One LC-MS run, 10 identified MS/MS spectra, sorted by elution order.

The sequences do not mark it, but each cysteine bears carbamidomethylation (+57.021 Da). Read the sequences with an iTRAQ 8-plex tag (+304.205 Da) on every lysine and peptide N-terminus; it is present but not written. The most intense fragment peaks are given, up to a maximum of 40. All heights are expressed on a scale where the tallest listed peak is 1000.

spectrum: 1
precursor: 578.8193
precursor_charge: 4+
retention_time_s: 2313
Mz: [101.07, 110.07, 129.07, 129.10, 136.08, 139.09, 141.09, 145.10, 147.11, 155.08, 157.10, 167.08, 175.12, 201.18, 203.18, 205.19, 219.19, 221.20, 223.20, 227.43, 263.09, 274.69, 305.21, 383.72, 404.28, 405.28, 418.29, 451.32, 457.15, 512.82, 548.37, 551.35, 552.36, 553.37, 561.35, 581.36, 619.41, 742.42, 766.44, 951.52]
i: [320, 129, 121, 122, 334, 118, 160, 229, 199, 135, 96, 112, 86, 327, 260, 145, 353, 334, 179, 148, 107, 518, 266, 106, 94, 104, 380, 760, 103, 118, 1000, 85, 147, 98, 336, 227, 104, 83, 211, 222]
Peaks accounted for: 451.32 y1 +K, 548.37 y2 +P, 274.69 y2^2+, 619.41 y3 +A, 418.29 b1 +L, 581.36 b2 +Y, 766.44 b4 +QG, 951.52 b7 +AGG, 553.37 a2, 129.07 int GA, 155.08 int GP, 101.07 imm. Q, 136.08 imm. Y, 305.21 whole tag
Peptide call: LYQGAGGPGAGGFGAQAPK
Estimated confidence: fairly confident
Modifications: only the fixed ones | Error: -2.3 ppm | Bond coverage: 7 of 18 | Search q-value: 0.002

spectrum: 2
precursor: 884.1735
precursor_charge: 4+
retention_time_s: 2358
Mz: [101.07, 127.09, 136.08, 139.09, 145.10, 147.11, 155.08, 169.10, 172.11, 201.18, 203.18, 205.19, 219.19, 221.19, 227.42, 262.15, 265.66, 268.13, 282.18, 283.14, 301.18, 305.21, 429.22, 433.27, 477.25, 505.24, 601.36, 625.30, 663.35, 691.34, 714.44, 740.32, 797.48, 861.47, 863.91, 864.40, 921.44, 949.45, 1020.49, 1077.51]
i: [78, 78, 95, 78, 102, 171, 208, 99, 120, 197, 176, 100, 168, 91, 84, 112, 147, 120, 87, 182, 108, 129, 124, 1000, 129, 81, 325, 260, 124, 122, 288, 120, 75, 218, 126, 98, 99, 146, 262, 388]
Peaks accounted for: 262.15 y2 +SR, 625.30 y5 +FSE, 740.32 y6 +D, 863.91 y12^2+, 433.27 b1 +Q, 601.36 b3 +PA, 714.44 b4 +I, 861.47 b5 +M[Oxidation], 797.48 b5-CH4SO, 282.18 int PAI, 283.14 int PGQ, 429.22 int PAIM[Oxidation], 101.07 imm. Q, 136.08 imm. Y
Peptide call: QPAIM[Oxidation]PGQSYGLEDGSCSYKDFSESR
Estimated confidence: fairly confident
Modifications: oxidation on M5 | Error: -1.4 ppm | Bond coverage: 8 of 25 | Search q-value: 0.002

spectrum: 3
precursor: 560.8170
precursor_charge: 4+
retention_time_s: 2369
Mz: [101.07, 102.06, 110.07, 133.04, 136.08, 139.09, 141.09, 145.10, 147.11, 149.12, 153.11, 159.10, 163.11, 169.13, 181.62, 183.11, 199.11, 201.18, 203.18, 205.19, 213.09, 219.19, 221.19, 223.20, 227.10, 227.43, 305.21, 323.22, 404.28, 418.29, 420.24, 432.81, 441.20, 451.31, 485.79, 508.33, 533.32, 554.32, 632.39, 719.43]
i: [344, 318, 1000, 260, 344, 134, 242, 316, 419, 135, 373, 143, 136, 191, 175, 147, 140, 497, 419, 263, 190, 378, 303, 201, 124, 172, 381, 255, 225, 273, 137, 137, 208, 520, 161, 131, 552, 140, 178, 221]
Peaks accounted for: 451.31 y1 +K, 508.33 y2 +G, 719.43 y5 +GPG, 404.28 b1 +V, 533.32 b2 +E, 632.39 b3 +V, 420.24 y6-NH3^2+, 101.07 imm. Q, 102.06 imm. E, 110.07 imm. H, 305.21 whole tag
Peptide call: VEVQAPDIDIHGPGGK
Estimated confidence: fairly confident
Modifications: only the fixed ones | Error: -1.5 ppm | Bond coverage: 6 of 15 | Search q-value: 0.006

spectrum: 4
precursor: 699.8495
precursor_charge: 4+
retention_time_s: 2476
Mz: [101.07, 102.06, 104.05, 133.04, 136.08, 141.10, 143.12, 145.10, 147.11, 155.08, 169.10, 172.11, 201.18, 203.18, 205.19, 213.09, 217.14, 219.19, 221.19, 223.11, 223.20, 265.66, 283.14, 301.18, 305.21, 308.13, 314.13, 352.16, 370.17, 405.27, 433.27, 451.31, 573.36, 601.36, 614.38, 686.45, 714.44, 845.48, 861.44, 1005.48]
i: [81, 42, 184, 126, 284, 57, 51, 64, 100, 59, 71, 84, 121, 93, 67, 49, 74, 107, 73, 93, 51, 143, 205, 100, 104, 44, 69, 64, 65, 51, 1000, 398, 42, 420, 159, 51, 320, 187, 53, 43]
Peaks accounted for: 451.31 y1 +K, 614.38 y2 +Y, 861.44 y4 +CS, 1005.48 y6 +GS, 433.27 b1 +Q, 601.36 b3 +PA, 714.44 b4 +I, 845.48 b5 +M, 405.27 a1, 573.36 a3, 686.45 a4, 141.10 int PA-CO, 155.08 int PG, 169.10 int PA, 283.14 int PGQ, 101.07 imm. Q, 102.06 imm. E, 104.05 imm. M, 133.04 imm. C(cam), 136.08 imm. Y
Peptide call: QPAIMPGQSYGLEDGSCSYK
Estimated confidence: fairly confident
Modifications: only the fixed ones | Error: -1.1 ppm | Bond coverage: 8 of 19 | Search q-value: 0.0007

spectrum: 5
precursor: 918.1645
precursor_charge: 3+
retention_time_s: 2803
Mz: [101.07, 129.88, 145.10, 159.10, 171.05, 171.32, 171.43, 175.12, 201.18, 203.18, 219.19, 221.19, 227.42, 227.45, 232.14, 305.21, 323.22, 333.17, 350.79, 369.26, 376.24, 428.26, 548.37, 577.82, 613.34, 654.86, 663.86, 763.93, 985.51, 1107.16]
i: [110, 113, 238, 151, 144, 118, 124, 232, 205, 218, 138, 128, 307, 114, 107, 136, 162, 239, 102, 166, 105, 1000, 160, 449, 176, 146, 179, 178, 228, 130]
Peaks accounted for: 175.12 y1 +R, 232.14 y2 +G, 428.26 y4 +PV, 985.51 y9, 369.26 b1^2+ +K, 577.82 b5^2+, 613.34 b6^2+ +A, 663.86 b7^2+ +T, 763.93 b9^2+ +LS, 654.86 b7-H2O^2+, 101.07 imm. Q, 305.21 whole tag
Peptide call: KACADATLSQITNNIDPVGR
Estimated confidence: fairly confident
Modifications: only the fixed ones | Error: -3.0 ppm | Bond coverage: 9 of 19 | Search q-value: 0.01

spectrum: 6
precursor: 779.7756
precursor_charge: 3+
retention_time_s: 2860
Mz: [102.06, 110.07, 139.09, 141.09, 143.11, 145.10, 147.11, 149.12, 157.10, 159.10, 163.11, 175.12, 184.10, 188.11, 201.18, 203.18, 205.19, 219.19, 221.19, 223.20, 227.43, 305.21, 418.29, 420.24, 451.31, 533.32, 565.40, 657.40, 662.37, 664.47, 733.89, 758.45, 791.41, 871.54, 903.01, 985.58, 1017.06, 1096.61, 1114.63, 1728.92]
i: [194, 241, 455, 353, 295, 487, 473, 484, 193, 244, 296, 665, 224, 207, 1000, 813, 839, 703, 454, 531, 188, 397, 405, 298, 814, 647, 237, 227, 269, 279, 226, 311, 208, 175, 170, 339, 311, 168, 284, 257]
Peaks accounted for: 175.12 y1 +R, 657.40 y5, 758.45 y6 +T, 871.54 y7 +L, 985.58 y8 +N, 1114.63 y9 +E, 903.01 y12^2+ +EEK, 418.29 b1 +L, 533.32 b2 +D, 662.37 b3 +E, 791.41 b4 +E, 733.89 b7^2+ +KEN, 1096.61 y9-H2O, 1017.06 b12-NH3^2+, 102.06 imm. E, 305.21 whole tag
Peptide call: LDEEKENLTQQLLR
Estimated confidence: confident
Modifications: only the fixed ones | Error: -4.8 ppm | Bond coverage: 10 of 13 | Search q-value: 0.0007

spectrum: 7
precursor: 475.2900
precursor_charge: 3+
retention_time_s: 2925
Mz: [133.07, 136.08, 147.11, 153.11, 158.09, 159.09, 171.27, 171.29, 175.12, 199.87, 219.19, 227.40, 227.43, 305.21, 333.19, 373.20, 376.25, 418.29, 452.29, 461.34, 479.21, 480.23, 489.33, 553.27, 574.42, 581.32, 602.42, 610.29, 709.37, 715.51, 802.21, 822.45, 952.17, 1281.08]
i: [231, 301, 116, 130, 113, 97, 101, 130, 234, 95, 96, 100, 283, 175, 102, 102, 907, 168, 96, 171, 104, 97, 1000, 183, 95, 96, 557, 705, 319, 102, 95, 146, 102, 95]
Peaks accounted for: 175.12 y1 +R, 333.19 y3 +GT, 553.27 y5 +GY, 610.29 y6 +G, 709.37 y7 +V, 822.45 y8 +L, 376.25 b1 +A, 489.33 b2 +L, 602.42 b3 +I, 715.51 b4 +L, 158.09 y1-NH3, 461.34 a2, 574.42 a3, 136.08 imm. Y, 305.21 whole tag
Peptide call: ALILVGGYGTR
Estimated confidence: confident
Modifications: only the fixed ones | Error: -1.4 ppm | Bond coverage: 8 of 10 | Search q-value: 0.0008

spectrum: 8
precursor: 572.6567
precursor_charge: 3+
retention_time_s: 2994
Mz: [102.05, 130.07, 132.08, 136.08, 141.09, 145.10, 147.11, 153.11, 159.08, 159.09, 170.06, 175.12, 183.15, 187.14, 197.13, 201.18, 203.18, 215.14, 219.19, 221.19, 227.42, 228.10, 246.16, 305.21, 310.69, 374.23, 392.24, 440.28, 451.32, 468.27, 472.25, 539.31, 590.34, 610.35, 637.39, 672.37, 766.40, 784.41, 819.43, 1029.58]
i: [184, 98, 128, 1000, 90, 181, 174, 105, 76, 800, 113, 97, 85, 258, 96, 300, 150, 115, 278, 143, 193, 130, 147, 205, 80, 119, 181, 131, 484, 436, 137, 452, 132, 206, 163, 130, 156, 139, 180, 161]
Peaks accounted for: 175.12 y1 +R, 246.16 y2 +A, 472.25 y4 +PE, 672.37 y6 +SL, 819.43 y7 +F, 1029.58 y9 +PL, 392.24 b1 +S, 590.34 b3 +PT, 102.05 imm. E, 305.21 whole tag
Peptide call: SPTPPLFSLPEAR
Estimated confidence: fairly confident
Modifications: only the fixed ones | Error: -4.5 ppm | Bond coverage: 8 of 12 | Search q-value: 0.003

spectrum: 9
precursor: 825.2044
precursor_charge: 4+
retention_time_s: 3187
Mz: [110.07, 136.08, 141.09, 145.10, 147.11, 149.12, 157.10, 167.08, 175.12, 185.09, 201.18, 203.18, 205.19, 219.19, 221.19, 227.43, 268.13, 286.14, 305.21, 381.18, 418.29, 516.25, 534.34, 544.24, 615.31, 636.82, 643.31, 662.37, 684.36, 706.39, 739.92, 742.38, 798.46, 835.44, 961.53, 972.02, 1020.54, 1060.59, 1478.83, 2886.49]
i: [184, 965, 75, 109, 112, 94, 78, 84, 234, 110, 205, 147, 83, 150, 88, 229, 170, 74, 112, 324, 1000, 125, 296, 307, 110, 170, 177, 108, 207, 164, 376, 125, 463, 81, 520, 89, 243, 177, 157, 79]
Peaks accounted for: 175.12 y1 +R, 534.34 y4 +FVL, 706.39 y6 +GD, 835.44 y7 +E, 1478.83 y10 +PNK, 739.92 y10^2+, 972.02 y14^2+, 1020.54 y15^2+ +P, 418.29 b1 +L, 798.46 b5, 961.53 b6 +Y, 1060.59 b7 +V, 157.10 int PS-CO, 167.08 int PS-H2O, 185.09 int PS, 268.13 int PST-H2O, 286.14 int PST, 381.18 int PPGE, 544.24 int PPGEY, 643.31 int PPGEYV, 136.08 imm. Y
Peptide call: LPPGEYVVVPSTFEPNKEGDFVLR
Estimated confidence: fairly confident
Modifications: only the fixed ones | Error: -0.6 ppm | Bond coverage: 11 of 23 | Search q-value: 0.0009

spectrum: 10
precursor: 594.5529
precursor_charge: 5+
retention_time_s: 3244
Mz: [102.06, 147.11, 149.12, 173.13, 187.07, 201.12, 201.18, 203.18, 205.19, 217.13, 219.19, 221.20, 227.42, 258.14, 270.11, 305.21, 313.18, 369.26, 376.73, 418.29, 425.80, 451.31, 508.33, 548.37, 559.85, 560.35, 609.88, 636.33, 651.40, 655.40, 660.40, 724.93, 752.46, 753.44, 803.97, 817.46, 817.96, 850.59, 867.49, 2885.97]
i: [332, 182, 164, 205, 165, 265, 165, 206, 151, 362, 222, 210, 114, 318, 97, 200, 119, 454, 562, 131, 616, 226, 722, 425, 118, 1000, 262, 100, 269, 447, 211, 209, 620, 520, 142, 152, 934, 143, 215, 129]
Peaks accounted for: 451.31 y1 +K, 508.33 y2 +G, 655.40 y3 +F, 752.46 y4 +P, 376.73 y4^2+, 369.26 b1^2+ +K, 850.59 b2 +L, 425.80 b2^2+, 560.35 b5^2+ +PGD, 609.88 b6^2+ +V, 660.40 b7^2+ +T, 724.93 b8^2+ +E, 753.44 b9^2+ +G, 817.96 b10^2+ +E, 867.49 b11^2+ +V, 651.40 b7-H2O^2+, 187.07 int EG, 201.12 int VT, 258.14 int SLG, 270.11 int PGD, 102.06 imm. E, 305.21 whole tag
Peptide call: KLPGDVTEGEVISLGLPFGK
Estimated confidence: confident
Modifications: only the fixed ones | Error: -4.4 ppm | Bond coverage: 13 of 19 | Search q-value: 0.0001

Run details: The sample comes from Capra hircus. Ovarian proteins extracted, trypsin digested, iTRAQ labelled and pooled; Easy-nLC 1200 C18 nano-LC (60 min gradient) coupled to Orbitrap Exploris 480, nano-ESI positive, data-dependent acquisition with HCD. The sample: strain: Anhui white goat; material: ovary; itraq mix: prepubertal and pubertal ovaries. The protease here was trypsin.